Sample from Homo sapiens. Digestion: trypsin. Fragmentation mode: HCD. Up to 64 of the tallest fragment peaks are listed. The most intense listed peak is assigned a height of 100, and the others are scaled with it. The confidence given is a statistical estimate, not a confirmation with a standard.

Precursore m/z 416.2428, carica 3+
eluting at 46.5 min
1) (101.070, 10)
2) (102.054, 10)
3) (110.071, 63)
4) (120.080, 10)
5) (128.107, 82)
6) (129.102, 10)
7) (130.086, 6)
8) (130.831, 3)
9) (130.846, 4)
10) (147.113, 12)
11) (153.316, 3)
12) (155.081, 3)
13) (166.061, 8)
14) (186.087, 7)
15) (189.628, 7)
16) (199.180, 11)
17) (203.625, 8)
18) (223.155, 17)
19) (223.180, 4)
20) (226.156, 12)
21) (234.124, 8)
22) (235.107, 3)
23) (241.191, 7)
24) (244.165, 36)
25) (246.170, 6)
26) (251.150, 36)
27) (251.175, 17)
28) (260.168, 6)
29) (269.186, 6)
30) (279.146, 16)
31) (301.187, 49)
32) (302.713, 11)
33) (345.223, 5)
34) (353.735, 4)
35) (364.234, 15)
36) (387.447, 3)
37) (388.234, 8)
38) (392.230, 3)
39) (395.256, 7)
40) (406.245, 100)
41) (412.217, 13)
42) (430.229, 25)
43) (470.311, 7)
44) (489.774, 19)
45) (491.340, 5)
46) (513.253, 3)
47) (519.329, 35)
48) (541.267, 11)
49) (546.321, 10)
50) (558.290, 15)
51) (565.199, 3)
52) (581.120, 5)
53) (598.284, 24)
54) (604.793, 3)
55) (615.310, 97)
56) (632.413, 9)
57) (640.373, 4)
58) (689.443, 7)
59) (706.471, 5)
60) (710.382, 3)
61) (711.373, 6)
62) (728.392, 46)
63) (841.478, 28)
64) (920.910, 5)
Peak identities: 101.070 = imm Q, 102.054 = imm E, 110.071 = imm H, 128.107 = a1, 129.102 = y1-H2O, 130.086 = y1-NH3, 147.113 = y1, 155.081 = internal GP, 186.087 = internal GQ, 203.625 = b3++, 223.155 = internal LH-CO, 226.156 = y2-H2O, 241.191 = a2, 244.165 = y2, 251.150 = internal LH, 251.175 = b2-H2O, 260.168 = b4++, 269.186 = b2, 301.187 = y3, 345.223 = b6++, 364.234 = internal LHL, 388.234 = b3-H2O, 406.245 = b3, 412.217 = y4-H2O, 430.229 = y4, 489.774 = y9++, 519.329 = b4, 541.267 = y5-NH3, 558.290 = y5, 598.284 = y6-NH3, 615.310 = y6, 632.413 = b5, 710.382 = y7-H2O, 711.373 = y7-NH3, 728.392 = y7, 841.478 = y8
Possible identities:
1) (+42.01)-ILHLLGQEGPK - firm
Modifications: acetylation on the N-terminus | Formula: C57H95N15O16 | Bond coverage: 9 of 10 | From protein: Coatomer subunit gamma-1 (COPG1, Q9Y678) | Residues: 455-465 | Organism: Homo sapiens | Stretches of unproven order: I1-L2